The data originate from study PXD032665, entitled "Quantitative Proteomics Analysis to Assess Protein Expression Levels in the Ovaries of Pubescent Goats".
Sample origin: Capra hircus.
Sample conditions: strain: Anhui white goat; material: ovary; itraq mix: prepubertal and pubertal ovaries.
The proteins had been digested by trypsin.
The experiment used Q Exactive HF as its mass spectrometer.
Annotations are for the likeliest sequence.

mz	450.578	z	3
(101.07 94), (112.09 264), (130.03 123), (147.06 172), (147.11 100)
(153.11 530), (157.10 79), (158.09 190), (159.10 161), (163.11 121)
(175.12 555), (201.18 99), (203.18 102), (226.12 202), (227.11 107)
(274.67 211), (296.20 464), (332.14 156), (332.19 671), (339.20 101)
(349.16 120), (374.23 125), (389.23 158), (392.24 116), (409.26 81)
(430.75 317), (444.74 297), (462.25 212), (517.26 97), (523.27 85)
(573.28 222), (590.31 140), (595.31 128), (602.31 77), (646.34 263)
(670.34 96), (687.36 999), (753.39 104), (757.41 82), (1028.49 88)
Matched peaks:
| m/z | ion |
|---|---|
| 175.12 | y1 +R |
| 349.16 | y2 +C[+71.0371] |
| 462.25 | y3 +L |
| 590.31 | y4 +Q |
| 687.36 | y5 +P |
| 392.24 | b1 +[+304.2054]-S |
| 274.67 | b2++ +R |
| 332.19 | b3++ +D |
| 444.74 | b5++ +PQ |
| 158.09 | y1-NH3 |
| 332.14 | y2-NH3 |
| 573.28 | y4-NH3 |
| 670.34 | y5-NH3 |
| 646.34 | b3-NH3 |
| 226.12 | internal-PQ |
| 339.20 | internal-PQL |
| 101.07 | Imm-Q |
| 112.09 | Imm-R-NH3 |
Suggested sequence: [+304.2054]-SRDPQLC[+71.0371]R 90%
Mods: an iTRAQ 8-plex tag on the N-terminus and propionamide on C7; Elemental formula: C48[13C]7H96N19[15N]O17S; Explained intensity: 59%; From protein: Nuclear protein localization protein 4 homolog (NPLOC4, A0A8C2S5G0); Protein's organism: Capra hircus; Measured neutral mass: 1348.712 Da